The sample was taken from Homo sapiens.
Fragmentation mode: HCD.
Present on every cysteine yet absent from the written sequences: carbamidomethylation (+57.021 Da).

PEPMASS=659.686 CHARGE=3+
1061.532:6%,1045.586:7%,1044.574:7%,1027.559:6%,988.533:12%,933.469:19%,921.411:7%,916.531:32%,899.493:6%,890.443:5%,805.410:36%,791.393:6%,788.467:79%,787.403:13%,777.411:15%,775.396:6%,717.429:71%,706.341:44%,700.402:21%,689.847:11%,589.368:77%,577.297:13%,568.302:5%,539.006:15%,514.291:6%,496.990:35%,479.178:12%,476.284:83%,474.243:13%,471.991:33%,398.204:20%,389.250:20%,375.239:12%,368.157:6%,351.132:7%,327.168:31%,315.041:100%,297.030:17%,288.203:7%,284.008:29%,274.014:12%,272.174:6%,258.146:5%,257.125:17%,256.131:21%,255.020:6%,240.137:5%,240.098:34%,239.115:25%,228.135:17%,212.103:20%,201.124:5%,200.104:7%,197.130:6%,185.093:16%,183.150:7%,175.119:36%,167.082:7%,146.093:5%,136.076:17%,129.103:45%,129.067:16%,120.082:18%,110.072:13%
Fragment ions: 120.082 immonium F | 175.119 y1+ | 200.104 int QA | 201.124 int LS | 228.135 int VQ | 257.125 int QQ | 288.203 y2+ | 375.239 b3+ | 389.250 y3+ | 476.284 y4+ | 479.178 int FSDE | 577.297 b5+ | 589.368 y5+ | 700.402 y6-NH3+ | 706.341 b6+ | 717.429 y6+ | 777.411 a7+ | 787.403 b7-H2O+ | 788.467 y7+ | 805.410 b7+ | 899.493 y8-NH3+ | 916.531 y8+ | 933.469 b8+ | 1027.559 y9-NH3+ | 1044.574 y9+ | 1045.586 y9+ M+1 | 1061.532 b9+
Call: KVFSDEVQQQAQLSTIR
Match confidence: 99%
Share of listed intensity explained: 52%
Neutral mass: 1976.036 Da
Stretches of unproven order: K1-F3, S4-D5